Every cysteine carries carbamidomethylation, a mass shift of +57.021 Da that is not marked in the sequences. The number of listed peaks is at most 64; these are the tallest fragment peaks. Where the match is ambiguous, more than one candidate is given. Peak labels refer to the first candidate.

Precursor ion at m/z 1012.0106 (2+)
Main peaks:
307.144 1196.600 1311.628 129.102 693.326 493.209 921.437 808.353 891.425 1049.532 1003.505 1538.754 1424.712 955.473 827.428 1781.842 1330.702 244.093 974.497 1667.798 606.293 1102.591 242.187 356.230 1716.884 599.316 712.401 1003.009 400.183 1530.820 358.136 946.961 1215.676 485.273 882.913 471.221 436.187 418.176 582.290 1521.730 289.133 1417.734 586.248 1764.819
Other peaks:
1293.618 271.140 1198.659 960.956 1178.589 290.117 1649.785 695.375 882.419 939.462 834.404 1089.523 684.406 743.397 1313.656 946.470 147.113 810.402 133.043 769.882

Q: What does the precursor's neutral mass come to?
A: 2022.007 Da = 2 × (m/z − 1.00728).

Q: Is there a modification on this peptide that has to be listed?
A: Nope.

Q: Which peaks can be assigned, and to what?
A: 147.11: y1+ +K, 307.14: y2+ +C, 436.19: y3+ +E, 493.21: y4+ +G, 606.29: y5+ +L, 693.33: y6+ +S, 808.35: y7+ +D, 921.44: y8+ +I, 1049.53: y9+ +K, 1196.60: y10+ +F, 1311.63: y11+ +D, 1424.71: y12+ +L, 1538.75: y13+ +N, 769.88: y13++, 1667.80: y14+ +E, 834.40: y14++, 1781.84: y15+ +N, 891.43: y15++, 955.47: y16++ +K, 242.19: b2+ +IK, 356.23: b3+ +N, 485.27: b4+ +E, 599.32: b5+ +N, 712.40: b6+ +L, 827.43: b7+ +D, 974.50: b8+ +F, 1102.59: b9+ +K, 1215.68: b10+ +I, 1330.70: b11+ +D, 1417.73: b12+ +S, 1530.82: b13+ +L, 1716.88: b15+ +GE, 129.10: y1-H2O+, 289.13: y2-H2O+, 290.12: y2-NH3+, 418.18: y3-H2O+, 1178.59: y10-H2O+, 1293.62: y11-H2O+, 1521.73: y13-NH3+, 1649.79: y14-H2O+, 1764.82: y15-NH3+, 882.42: y15-H2O++, 882.91: y15-NH3++, 946.47: y16-H2O++, 946.96: y16-NH3++, 582.29: b5-NH3+, 695.38: b6-NH3+, 810.40: b7-NH3+, 1198.66: b10-NH3+, 684.41: a6+, 1003.01: precursor-H2O++, 1003.51: precursor-NH3++, 244.09: int NE, 358.14: int NEN, 471.22: int NENL, 133.04: imm C(cam)

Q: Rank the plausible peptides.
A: IKNENLDFKIDSLGECK [0.99]

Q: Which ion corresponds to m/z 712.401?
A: What appears at m/z 712.401 is b6+, namely the first 6 residues (IKNENL), charge 1+.

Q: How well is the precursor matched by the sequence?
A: Referenced to the computed m/z of 1012.0119, the error is -1.3 ppm.

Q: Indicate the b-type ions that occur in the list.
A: b2, b3, b4, b5, b6, b7, b8, b9, b10, b11, b12, b13 and b15.

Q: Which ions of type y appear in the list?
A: y1, y2, y3, y4, y5, y6, y7, y8, y9, y10, y11, y12, y13, y14, y15 and y16.